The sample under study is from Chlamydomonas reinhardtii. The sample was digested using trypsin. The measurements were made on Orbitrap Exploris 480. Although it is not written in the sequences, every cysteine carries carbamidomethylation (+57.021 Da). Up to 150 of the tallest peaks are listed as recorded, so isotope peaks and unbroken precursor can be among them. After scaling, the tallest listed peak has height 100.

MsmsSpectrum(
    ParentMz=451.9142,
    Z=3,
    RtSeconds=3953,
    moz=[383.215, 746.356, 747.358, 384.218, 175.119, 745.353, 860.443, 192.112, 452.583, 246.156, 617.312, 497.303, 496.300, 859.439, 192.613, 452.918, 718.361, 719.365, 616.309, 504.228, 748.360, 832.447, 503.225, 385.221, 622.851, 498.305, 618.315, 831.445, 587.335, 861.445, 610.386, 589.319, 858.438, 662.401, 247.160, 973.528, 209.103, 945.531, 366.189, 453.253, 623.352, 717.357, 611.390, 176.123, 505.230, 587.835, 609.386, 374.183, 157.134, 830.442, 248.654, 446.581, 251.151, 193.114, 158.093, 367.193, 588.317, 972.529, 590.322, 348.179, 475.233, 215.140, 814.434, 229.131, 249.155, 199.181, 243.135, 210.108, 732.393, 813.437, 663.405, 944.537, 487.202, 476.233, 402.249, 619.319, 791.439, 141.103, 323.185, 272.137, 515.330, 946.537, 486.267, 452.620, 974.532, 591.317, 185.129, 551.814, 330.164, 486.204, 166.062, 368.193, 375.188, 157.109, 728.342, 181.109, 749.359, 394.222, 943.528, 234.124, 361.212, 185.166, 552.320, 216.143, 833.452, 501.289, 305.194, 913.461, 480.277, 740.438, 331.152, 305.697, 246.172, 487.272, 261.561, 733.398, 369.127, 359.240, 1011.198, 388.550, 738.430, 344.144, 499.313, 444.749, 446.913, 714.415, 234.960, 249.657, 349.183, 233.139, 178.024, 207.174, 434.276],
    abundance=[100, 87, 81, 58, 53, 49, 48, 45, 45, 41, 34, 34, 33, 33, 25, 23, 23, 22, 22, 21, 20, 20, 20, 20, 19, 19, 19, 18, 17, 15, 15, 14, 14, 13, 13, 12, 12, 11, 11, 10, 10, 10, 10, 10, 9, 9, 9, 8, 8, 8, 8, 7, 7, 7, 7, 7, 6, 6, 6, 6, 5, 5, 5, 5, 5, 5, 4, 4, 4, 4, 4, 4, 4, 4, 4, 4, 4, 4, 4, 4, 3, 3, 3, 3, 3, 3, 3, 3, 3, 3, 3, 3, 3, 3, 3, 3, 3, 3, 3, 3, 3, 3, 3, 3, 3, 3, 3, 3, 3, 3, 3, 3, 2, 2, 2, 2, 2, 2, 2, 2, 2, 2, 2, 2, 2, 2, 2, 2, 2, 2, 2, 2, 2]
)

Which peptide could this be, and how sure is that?
LASM(ox)AASPLLHAR
Confidence in the match: fairly high, 90%

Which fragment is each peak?
175.119 → y1
246.156 → y2
383.215 → y3
192.112 → y3(2+)
496.300 → y4
248.654 → y4(2+)
609.386 → y5
305.194 → y5(2+)
185.129 → b2
745.353 → b8
858.438 → b9
157.109 → y1-H2O
158.093 → y1-NH3
229.131 → y2-NH3
366.189 → y3-NH3
157.134 → a2
717.357 → a8
830.442 → a9
176.123 → y1 iso1
192.613 → y3(2+) iso1
193.114 → y3(2+) iso2
247.160 → y2 iso1
249.155 → y4(2+) iso1
249.657 → y4(2+) iso2

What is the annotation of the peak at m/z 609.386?
m/z 609.386 = y5; the last 5 residues (LLHAR), charge 1+.

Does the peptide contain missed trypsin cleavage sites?
Zero missed sites.